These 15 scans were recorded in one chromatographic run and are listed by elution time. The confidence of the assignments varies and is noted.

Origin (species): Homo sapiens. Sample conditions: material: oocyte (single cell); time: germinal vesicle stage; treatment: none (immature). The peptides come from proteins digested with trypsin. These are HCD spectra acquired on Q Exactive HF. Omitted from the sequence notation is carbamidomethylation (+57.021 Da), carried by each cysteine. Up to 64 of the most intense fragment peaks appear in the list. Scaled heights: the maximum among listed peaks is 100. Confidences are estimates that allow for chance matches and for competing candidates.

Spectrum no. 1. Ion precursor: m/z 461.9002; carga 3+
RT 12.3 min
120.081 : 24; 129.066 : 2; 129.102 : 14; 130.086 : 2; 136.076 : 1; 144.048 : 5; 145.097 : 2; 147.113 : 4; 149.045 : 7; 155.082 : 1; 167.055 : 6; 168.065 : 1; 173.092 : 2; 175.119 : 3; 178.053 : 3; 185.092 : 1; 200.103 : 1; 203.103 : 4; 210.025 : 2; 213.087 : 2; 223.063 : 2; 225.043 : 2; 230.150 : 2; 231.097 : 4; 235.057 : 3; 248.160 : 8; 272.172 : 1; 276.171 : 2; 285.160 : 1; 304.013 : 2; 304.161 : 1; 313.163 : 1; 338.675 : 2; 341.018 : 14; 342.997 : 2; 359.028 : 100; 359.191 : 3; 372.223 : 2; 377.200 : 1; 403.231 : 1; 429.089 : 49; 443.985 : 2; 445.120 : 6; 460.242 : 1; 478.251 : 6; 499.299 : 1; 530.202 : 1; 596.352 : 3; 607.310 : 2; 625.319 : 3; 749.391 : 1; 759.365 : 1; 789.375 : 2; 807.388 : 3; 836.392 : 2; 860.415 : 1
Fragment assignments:
  120.081 F immonium
  129.102 y1-H2O
  248.160 y2
  478.251 y4
  147.113 y1
  625.319 y5
  807.388 y7
  359.191 y3-H2O
  130.086 y1-NH3
  276.171 b2
  230.150 y2-H2O
  789.375 y7-H2O
  607.310 y5-H2O
  304.161 y5-H2O^2+
  377.200 y3
  759.365 b7
  460.242 y4-H2O
  860.415 y8-H2O
  313.163 y5^2+
ID: FKTEAQ(-17.03)AFTETK
Est. probability: 70%
Also possible: none in contention

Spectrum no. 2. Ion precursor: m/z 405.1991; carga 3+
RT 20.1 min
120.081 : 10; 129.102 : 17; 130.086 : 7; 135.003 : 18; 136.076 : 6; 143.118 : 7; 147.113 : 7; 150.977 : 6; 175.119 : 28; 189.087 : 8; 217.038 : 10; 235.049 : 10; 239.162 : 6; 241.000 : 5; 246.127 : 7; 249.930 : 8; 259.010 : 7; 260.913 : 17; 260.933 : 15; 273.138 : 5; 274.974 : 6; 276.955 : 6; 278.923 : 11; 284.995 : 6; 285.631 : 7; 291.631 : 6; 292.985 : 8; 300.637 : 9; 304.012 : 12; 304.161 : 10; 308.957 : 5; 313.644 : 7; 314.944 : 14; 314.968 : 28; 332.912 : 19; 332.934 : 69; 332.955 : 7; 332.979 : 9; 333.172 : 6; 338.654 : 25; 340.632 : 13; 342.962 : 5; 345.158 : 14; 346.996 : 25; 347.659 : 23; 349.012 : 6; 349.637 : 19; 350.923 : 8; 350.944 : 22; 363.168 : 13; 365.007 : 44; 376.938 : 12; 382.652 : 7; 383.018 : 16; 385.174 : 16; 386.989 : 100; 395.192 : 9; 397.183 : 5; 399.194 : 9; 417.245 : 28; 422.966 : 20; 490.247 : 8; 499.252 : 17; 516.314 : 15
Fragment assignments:
  175.119 y1
  417.245 y3
  349.637 b6^2+
  499.252 y8^2+
  516.314 y4
  340.632 b6-H2O^2+
  304.161 y2
  399.194 y6^2+
  189.087 a2
  490.247 y8-H2O^2+
  333.172 y8^3+
ID: SESLKDVLER with a potassium ion in place of a proton (+37.956 Da) (unlocalised)
Est. probability: 90%
Also possible: none in contention

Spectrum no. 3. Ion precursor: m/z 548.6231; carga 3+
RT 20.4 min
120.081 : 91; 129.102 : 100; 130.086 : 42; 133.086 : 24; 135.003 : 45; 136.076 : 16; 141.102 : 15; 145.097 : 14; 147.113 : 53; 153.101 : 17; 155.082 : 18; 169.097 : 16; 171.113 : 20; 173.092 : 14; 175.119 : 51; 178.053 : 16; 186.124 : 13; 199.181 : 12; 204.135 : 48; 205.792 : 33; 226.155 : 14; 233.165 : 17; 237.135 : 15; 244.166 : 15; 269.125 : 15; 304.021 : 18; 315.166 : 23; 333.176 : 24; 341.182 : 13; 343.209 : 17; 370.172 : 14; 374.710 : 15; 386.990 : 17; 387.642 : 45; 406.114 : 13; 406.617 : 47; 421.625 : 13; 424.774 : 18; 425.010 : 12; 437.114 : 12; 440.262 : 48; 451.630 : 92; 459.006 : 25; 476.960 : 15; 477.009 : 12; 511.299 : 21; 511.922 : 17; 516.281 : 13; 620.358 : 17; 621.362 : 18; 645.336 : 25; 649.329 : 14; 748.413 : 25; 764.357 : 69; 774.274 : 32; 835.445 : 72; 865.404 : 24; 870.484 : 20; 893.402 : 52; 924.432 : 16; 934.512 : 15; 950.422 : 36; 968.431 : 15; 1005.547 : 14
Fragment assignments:
  835.445 y9
  175.119 y1
  440.262 y4
  748.413 y8
  511.299 y5
  171.113 a2
  343.209 y3
  374.710 y8^2+
  934.512 y10
  370.172 b4
  1005.547 y11
ID: TPGNPATAVSGT(-18.01)PAPPAR
Est. probability: 80%
Also possible: TPGNPATAVS(-18.01)GTPAPPAR - 5%
Same sequence; the site is what is uncertain.

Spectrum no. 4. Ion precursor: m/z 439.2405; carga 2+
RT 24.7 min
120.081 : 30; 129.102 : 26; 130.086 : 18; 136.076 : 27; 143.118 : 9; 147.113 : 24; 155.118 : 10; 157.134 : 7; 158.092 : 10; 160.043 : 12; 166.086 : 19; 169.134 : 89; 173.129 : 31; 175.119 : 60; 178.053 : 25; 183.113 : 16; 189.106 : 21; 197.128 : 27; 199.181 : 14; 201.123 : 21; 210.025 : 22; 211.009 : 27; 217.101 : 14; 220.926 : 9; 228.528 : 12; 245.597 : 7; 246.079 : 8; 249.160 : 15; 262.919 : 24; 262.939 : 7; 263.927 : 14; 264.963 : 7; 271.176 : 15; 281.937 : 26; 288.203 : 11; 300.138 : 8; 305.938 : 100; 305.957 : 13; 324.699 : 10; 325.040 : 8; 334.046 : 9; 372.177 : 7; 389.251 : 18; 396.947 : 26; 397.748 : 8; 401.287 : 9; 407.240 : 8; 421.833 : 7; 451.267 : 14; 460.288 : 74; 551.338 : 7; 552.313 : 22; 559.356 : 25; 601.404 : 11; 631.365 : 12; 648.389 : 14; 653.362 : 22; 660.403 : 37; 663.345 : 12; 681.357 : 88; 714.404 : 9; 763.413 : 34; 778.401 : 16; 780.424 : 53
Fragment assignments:
  169.134 a2
  681.357 y5
  175.119 y1
  780.424 y6
  197.128 b2
  136.076 Y immonium
  552.313 y4
  271.176 y2-NH3
  451.267 y3
  663.345 y5-H2O
  288.203 y2
  158.092 y1-NH3
ID: PVETYIR
Est. probability: 99%
Also possible: none in contention
Modified residues: none | Formula: C40H64N10O12 | Intensity explained: 31% | Bond coverage: 6 of 6 | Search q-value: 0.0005

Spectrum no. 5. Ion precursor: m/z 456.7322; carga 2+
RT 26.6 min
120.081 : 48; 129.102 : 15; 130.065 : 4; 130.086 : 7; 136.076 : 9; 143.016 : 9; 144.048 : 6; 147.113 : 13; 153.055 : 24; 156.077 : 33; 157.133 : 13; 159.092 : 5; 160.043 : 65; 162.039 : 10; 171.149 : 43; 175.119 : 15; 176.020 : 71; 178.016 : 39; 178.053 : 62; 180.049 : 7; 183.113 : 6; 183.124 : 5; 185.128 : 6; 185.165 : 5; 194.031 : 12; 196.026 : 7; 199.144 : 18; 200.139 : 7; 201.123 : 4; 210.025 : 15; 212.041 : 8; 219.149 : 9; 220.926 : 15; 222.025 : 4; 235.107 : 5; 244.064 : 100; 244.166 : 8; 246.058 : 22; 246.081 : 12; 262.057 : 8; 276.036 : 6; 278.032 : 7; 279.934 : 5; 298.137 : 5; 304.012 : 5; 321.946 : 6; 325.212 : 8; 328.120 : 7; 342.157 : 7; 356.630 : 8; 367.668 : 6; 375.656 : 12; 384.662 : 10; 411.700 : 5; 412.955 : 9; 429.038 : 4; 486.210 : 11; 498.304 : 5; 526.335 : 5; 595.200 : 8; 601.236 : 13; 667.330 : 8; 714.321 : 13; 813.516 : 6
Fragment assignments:
  171.149 a2
  156.077 y1
  199.144 b2
  714.321 y6
  601.236 y5
  486.210 y4
  342.157 y2
  159.092 W immonium
ID: VVIDGSWH
Est. probability: 85%
Also possible: none in contention
Modified residues: none | Formula: C42H61N11O12 | Intensity explained: 15% | Bond coverage: 5 of 7 | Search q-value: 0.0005

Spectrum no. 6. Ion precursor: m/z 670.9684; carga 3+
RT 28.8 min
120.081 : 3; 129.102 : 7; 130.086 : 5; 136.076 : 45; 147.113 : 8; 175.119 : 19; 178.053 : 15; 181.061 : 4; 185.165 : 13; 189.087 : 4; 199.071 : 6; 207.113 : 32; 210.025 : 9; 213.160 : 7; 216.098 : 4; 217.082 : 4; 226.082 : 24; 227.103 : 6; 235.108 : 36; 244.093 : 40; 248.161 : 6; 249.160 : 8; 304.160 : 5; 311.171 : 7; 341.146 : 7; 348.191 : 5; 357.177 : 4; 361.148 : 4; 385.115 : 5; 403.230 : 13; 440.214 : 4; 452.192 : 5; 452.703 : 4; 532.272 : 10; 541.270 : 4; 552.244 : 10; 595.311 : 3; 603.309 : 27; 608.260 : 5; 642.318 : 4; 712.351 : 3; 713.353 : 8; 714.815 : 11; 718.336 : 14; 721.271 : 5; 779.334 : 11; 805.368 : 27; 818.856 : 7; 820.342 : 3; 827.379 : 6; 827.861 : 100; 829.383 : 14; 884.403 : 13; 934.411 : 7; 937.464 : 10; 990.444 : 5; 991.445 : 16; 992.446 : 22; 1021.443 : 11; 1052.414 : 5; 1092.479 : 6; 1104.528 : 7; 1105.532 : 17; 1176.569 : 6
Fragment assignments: nothing assigned
ID: no peptide assigned

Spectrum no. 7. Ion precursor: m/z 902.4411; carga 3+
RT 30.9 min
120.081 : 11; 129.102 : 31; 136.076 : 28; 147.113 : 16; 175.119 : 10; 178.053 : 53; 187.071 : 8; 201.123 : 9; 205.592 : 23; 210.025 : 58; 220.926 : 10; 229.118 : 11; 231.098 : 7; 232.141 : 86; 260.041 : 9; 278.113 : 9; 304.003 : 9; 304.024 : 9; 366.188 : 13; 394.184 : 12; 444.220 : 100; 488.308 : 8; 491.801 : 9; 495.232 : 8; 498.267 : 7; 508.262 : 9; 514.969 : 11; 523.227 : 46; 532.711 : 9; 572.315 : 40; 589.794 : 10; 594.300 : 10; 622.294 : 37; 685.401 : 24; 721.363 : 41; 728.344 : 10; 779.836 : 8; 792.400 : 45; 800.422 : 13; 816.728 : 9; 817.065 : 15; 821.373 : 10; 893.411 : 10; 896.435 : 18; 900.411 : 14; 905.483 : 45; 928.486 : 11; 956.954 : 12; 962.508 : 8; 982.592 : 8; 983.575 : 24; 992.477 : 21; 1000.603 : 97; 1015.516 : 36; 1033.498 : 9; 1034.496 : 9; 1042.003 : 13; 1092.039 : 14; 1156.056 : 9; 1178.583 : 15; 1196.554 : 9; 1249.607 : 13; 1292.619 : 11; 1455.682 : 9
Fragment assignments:
  444.220 y4
  232.141 y2
  523.227 b5
  905.483 b9
  792.400 b8
  721.363 b7
  572.315 y5
  622.294 b6
  1015.516 y9
  136.076 Y immonium
  685.401 y6
  992.477 y18^2+
  896.435 precursor-NH3^3+
  1178.583 y10
  817.065 y22^3+ M+1
  900.411 y16^2+
  800.422 y7
  366.188 a4
  1042.003 y19^2+
  1249.607 b13
  394.184 b4
  956.954 y17^2+
  1292.619 y11
  928.486 y8
  229.118 int(EV)
  589.794 y10^2+
  594.300 a6
  175.119 y1
  821.373 y14^2+
  728.344 y12^2+
  1156.056 y21^2+
  508.262 y9^2+
  1455.682 y12
  201.123 int(EV-CO)
  278.113 int(YN)
  816.728 y22^3+
  1033.498 y19-NH3^2+
  187.071 int(GE)
  495.232 a5
  962.508 b10
ID: AGQHEVVAIGTGEYNYSQDIKPDGR at M+1
Est. probability: 99%
Also possible: none in contention
Modified residues: none | Formula: C116H178N34O41 | Intensity explained: 65% | Bond coverage: 20 of 24 | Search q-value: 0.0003

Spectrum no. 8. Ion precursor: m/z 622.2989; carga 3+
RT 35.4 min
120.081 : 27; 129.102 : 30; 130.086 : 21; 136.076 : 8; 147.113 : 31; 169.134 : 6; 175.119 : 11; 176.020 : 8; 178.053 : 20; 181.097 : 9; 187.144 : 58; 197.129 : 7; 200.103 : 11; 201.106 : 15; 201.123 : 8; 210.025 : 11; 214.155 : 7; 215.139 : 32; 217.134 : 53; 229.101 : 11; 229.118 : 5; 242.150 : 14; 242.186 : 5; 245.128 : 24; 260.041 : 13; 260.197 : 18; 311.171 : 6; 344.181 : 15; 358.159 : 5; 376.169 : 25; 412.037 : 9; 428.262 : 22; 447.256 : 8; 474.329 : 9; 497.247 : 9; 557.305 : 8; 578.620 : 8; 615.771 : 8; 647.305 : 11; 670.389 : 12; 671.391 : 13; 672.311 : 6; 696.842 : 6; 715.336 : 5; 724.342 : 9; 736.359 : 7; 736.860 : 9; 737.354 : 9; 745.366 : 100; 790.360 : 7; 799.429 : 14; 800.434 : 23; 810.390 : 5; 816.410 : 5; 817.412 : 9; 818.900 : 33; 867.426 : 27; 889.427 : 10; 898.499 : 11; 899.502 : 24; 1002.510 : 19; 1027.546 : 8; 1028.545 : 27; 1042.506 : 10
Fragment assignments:
  745.366 y14^2+
  187.144 y3^2+
  217.134 int(PF-CO)
  818.900 y15^2+
  215.139 int(TL)
  147.113 y1
  129.102 y1-H2O
  867.426 y16^2+
  120.081 F immonium
  376.169 b3
  245.128 int(PF)
  130.086 y1-NH3
  260.197 y2
  201.106 a2
  229.101 b2
  647.305 y12^2+
  1042.506 y10
  474.329 y4
  736.860 y14-NH3^2+
  497.247 y14^3+
  578.620 y16^3+
  736.359 y14-H2O^2+
  197.129 int(PV)
  169.134 int(PV-CO)
  696.842 y13^2+
  311.171 int(PVN)
  810.390 y7-NH3
  358.159 b3-H2O
  242.186 y2-H2O
ID: MPFPVNHGASSEDTLLK, carrying a sodium ion in place of a proton (+21.982 Da) at an undetermined site
Est. probability: 90%
Also possible: none in contention

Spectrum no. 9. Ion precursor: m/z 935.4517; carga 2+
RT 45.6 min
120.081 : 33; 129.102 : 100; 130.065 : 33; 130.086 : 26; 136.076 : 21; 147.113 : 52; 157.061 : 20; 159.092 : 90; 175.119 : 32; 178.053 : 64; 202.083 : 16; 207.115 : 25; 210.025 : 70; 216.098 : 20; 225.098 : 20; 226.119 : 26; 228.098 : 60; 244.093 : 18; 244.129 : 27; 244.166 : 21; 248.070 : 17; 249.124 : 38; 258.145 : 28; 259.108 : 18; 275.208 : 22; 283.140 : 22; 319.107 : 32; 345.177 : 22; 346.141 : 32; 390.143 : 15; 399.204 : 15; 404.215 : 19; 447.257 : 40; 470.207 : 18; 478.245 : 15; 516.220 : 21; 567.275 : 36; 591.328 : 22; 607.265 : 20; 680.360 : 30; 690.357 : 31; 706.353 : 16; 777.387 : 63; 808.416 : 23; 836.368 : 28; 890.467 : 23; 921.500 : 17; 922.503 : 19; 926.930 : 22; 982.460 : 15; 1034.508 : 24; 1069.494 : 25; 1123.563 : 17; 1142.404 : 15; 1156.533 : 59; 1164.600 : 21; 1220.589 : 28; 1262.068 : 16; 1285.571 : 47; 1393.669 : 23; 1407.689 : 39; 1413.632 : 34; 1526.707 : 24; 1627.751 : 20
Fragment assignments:
  129.102 y1-H2O
  147.113 y1
  1407.689 y11
  249.124 a2
  567.275 y4
  120.081 F immonium
  346.141 b3-H2O
  680.360 y5
  258.145 y2-H2O
  130.086 y1-NH3
  808.416 y6
  926.930 precursor-NH3^2+
  1164.600 y9
  136.076 Y immonium
  922.503 y7 M+1
  404.215 y3
  259.108 b2-H2O
  921.500 y7
ID: EFSVNEN(+0.98)QLQLYQEK
Est. probability: 75%
Also possible: EFSVNENQ(+0.98)LQLYQEK - 15%; EFSVN(+0.98)ENQLQLYQEK - 10%
Same sequence; the site is what is uncertain.

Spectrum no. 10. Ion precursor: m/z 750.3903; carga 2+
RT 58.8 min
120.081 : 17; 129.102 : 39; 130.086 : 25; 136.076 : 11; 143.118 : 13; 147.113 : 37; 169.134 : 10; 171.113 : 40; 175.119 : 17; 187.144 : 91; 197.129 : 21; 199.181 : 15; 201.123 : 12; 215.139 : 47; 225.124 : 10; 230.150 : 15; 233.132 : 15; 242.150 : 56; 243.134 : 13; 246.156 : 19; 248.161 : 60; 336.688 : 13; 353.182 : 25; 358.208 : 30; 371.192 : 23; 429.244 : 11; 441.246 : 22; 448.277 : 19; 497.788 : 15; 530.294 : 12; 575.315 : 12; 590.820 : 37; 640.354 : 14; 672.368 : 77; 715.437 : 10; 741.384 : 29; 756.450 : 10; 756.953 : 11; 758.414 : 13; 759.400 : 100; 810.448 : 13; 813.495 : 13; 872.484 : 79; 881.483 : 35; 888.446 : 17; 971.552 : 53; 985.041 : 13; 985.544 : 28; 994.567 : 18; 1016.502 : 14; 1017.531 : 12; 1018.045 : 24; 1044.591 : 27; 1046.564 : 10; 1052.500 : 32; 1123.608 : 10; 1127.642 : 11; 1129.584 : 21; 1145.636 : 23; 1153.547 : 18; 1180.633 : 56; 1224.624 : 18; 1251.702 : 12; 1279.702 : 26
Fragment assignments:
  248.161 y2
  215.139 a2
  129.102 y1-H2O
  147.113 y1
  1052.500 b9
  741.384 precursor-H2O^2+
  130.086 y1-NH3
  353.182 b3-H2O
  371.192 b3
  1129.584 y10
  448.277 y4
  1153.547 b10
  120.081 F immonium
  888.446 y8
  230.150 y2-H2O
  1016.502 y9
  243.134 b2
  225.124 b2-H2O
ID: ELQLQGFVDTVTK with a sodium ion in place of a proton (+21.982 Da); the site is not settled
Est. probability: 90%
Also possible: none in contention

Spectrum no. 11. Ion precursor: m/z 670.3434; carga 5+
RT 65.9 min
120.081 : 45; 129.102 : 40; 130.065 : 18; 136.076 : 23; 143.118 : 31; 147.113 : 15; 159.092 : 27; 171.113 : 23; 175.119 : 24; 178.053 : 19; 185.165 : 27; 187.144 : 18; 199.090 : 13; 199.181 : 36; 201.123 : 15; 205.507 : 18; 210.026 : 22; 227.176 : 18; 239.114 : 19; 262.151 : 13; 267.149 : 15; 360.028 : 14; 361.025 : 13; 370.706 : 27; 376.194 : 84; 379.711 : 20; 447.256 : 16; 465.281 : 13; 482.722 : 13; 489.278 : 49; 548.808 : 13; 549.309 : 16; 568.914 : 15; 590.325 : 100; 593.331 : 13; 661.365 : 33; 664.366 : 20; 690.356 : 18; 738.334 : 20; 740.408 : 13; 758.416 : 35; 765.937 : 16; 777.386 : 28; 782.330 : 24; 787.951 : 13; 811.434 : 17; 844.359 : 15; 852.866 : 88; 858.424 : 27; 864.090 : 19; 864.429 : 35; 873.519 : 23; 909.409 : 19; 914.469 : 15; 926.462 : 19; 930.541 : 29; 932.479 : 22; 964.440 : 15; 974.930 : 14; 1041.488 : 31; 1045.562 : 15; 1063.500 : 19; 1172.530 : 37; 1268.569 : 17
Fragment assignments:
  590.325 y5
  852.866 b15^2+
  376.194 y3
  489.278 y4
  120.081 F immonium
  199.181 a2
  864.429 b23^3+ M+1
  758.416 y7
  661.365 y6
  370.706 y7-H2O^2+
  175.119 y1
  932.479 y9
  738.334 b13^2+
  379.711 y7^2+
  909.409 b16^2+
  864.090 b23^3+
  239.114 int(TH)
  227.176 b2
  765.937 y14^2+
  201.123 int(LS)
  914.469 y9-H2O
  1045.562 y10
  844.359 b15-NH3^2+
  974.930 b17^2+
  465.281 b4
  740.408 y7-H2O
  262.151 y2
ID: IITHPNFNGNTLDNDIMLIKLSSPATLNSR with a potassium ion in place of a proton (+37.956 Da); the site is not settled
Est. probability: 90%
Also possible: none in contention

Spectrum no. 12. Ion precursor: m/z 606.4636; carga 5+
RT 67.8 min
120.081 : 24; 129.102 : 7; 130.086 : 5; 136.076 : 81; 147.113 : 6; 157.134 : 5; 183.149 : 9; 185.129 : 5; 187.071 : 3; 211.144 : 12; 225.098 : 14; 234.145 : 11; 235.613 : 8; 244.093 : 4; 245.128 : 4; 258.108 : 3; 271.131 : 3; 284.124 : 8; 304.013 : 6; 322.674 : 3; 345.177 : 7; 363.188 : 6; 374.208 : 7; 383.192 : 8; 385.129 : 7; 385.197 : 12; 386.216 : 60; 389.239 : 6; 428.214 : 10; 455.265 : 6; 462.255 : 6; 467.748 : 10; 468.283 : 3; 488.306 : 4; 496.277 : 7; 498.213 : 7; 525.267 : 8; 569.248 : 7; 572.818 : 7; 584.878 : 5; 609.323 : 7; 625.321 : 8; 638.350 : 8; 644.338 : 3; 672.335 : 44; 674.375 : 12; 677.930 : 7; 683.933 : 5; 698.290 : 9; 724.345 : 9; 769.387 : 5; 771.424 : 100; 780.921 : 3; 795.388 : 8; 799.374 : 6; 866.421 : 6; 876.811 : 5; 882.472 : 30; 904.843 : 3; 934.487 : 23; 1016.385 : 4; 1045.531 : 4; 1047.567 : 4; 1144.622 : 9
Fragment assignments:
  120.081 F immonium
  225.098 b2
  234.145 y2
  724.345 y6
  698.290 b6
  795.388 y7
  284.124 int(PAD)
  129.102 y1-H2O
  609.323 y5
  569.248 b5
  345.177 y3-H2O
  385.129 b3
  498.213 b4
  147.113 y1
  462.255 y4
  363.188 y3
  866.421 y8
  876.811 b15^2+
  130.086 y1-NH3
  1016.385 b18-H2O^2+
  258.108 int(AAD)
ID: SHCIAEVENDEM(+15.99)PADLPSLAADFVESK + a calcium ion in place of two protons (+37.947 Da) (site open)
Est. probability: 90%
Also possible: none in contention

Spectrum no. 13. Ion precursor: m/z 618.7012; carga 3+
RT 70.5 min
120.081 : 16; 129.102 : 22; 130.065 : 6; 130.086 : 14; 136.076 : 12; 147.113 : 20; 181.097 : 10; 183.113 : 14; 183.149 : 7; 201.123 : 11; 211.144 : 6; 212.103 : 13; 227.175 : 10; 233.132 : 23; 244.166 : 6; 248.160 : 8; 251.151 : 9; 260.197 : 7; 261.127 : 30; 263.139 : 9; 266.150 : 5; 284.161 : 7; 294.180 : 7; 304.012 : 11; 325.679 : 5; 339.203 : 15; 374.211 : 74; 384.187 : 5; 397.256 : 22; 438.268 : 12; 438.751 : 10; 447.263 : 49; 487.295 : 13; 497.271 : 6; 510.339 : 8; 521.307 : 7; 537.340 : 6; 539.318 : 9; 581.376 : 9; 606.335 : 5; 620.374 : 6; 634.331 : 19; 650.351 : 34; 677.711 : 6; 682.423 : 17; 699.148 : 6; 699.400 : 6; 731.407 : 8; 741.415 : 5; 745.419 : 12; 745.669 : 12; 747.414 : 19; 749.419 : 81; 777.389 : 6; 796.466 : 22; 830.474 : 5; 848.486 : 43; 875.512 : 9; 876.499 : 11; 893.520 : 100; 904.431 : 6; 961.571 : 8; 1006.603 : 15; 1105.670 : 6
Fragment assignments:
  893.520 y8
  749.419 b7
  447.263 y8^2+
  848.486 b8
  650.351 b6
  397.256 y3
  796.466 y7
  129.102 y1-H2O
  147.113 y1
  634.331 int(PNTALH)
  682.423 y6
  1006.603 y9
  339.203 int(PLQ)
  183.113 a2
  130.086 y1-NH3
  212.103 int(PN)
  438.268 int(PLQV)
  876.499 y8-NH3
  438.751 y8-NH3^2+
  251.151 int(LH)
  581.376 y5
  875.512 y8-H2O
  961.571 b9
  510.339 y4
  731.407 b7-H2O
  183.149 int(PL-CO)
  260.197 y2
  284.161 a3
  1105.670 y10
  497.271 int(PNTAL)
  537.340 int(PLQVV)
  211.144 int(PL)
  384.187 int(PNTA)
  830.474 b8-H2O
ID: D(-18.01)ITPLQVVLPNTALHLK
Est. probability: 45%
Also possible: DIT(-18.01)PLQVVLPNTALHLK - 40%
Same sequence; the site is what is uncertain.

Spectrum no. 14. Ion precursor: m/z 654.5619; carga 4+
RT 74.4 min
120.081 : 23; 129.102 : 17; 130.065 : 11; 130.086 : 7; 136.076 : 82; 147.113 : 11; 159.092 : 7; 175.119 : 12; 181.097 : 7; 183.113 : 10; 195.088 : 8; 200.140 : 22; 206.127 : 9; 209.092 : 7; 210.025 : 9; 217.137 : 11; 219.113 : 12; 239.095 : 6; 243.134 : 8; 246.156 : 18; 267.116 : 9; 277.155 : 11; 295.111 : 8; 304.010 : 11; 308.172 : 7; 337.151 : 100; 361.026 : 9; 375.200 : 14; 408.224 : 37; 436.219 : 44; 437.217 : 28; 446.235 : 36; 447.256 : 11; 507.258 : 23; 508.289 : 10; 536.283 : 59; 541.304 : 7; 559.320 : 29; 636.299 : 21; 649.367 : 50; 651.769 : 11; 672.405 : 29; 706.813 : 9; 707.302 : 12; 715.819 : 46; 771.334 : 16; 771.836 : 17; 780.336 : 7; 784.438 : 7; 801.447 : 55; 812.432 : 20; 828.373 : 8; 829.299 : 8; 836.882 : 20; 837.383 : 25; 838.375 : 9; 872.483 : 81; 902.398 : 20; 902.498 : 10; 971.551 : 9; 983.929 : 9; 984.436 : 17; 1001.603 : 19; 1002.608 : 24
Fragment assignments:
  136.076 Y immonium
  536.283 b5
  649.367 b6
  715.819 y11^2+
  437.217 b4
  837.383 y13^2+ M+1
  836.882 y13^2+
  902.398 y14^2+
  812.432 b7
  771.836 y12-H2O^2+ M+1
  129.102 y1-H2O
  984.436 y15^2+ M+1
  771.334 y12-H2O^2+
  219.113 b4^2+
  707.302 y11-NH3^2+
  147.113 y1
  508.289 a5
  706.813 y11-H2O^2+
  983.929 y15^2+
  195.088 b2
  828.373 y13-NH3^2+
  130.086 y1-NH3
  308.172 b3
  784.438 a7
  780.336 y12^2+
ID: HGLEVIYMIEPIDEYCVQQLK + a calcium ion in place of two protons (+37.947 Da) (site open)
Est. probability: 90%
Also possible: none in contention

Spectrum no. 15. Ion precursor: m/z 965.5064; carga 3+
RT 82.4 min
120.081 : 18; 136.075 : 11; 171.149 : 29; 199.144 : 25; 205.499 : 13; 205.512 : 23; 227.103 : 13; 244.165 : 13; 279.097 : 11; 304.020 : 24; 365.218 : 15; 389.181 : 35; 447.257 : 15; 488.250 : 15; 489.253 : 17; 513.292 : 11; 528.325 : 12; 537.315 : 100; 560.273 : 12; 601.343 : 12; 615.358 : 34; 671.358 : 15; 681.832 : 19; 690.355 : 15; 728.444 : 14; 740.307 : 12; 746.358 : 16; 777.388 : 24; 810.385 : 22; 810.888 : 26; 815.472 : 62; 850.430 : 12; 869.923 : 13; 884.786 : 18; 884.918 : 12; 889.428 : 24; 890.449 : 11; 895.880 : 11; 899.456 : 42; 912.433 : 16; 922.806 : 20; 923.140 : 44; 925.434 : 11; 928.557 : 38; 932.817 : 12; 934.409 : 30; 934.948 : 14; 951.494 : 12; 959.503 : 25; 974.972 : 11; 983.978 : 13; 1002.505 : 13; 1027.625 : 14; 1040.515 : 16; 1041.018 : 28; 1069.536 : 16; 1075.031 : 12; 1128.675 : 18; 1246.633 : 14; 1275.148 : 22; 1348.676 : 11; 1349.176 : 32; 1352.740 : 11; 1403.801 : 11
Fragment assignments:
  815.472 y8
  899.456 y25^3+
  928.557 y9
  615.358 y6
  1349.176 y25^2+ M+1
  171.149 a2
  199.144 b2
  959.503 precursor-H2O^3+
  1275.148 y24^2+
  120.081 F immonium
  1128.675 y11
  1246.633 y23^2+
  1027.625 y10
  728.444 y7
  244.165 y2
  528.325 y5
  850.430 y24^3+
  1403.801 y13
  1348.676 y25^2+
ID: VVFGPELVSLGPEEQFTVLSLSAGRPK + a calcium ion in place of two protons (+37.947 Da) (site open)
Est. probability: 90%
Also possible: none in contention